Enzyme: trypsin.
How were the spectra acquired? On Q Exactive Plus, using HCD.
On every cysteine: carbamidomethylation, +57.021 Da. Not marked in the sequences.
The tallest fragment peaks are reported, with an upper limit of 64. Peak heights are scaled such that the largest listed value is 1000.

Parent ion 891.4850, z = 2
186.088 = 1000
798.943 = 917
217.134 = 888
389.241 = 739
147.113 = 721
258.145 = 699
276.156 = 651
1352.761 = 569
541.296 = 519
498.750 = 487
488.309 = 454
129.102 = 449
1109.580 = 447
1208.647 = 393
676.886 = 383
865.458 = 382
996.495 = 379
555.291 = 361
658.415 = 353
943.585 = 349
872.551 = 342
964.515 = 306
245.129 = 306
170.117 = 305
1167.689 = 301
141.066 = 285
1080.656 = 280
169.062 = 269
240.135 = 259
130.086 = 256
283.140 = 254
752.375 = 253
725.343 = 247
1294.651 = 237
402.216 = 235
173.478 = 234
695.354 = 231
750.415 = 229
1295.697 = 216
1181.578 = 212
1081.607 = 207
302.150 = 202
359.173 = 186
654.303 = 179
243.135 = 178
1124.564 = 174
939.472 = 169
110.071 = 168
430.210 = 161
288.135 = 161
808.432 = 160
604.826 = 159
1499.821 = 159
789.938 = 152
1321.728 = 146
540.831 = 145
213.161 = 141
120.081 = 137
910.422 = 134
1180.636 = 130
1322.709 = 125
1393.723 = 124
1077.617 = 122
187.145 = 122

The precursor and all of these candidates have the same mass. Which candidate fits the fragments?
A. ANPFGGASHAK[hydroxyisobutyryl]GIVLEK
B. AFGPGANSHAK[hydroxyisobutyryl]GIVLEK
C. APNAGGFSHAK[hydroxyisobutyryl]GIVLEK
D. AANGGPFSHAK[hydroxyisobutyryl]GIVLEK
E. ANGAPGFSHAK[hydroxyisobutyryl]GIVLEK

ANPFGGASHAK[hydroxyisobutyryl]GIVLEK, choice A. A count of matched b and y ions gives 23 for A, 18 for B, 18 for C, 15 for D and 17 for E.

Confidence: 90%
Assignments:
imm(H) 110.07
imm(F) 120.08
y1-H2O 129.10
y1-NH3 130.09
y1 147.11
b2-NH3 169.06
b2 186.09
int. IV 213.16
int. PF-CO 217.13
int. LE 243.14
int. PF 245.13
y2-H2O 258.15
y2 276.16
b3 283.14
int. PFG 302.15
int. NPF 359.17
y3 389.24
a4 402.22
b4 430.21
y4 488.31
y9^2 540.83
y6 658.42
y13^2 676.89
y14^2 750.42
y15-H2O^2 789.94
y15^2 798.94
y7 872.55
b10 910.42
y8 943.59
y9 1080.66
b11 1124.56
y10 1167.69
b12 1181.58
b13 1294.65
y13 1352.76
b14 1393.72
y14 1499.82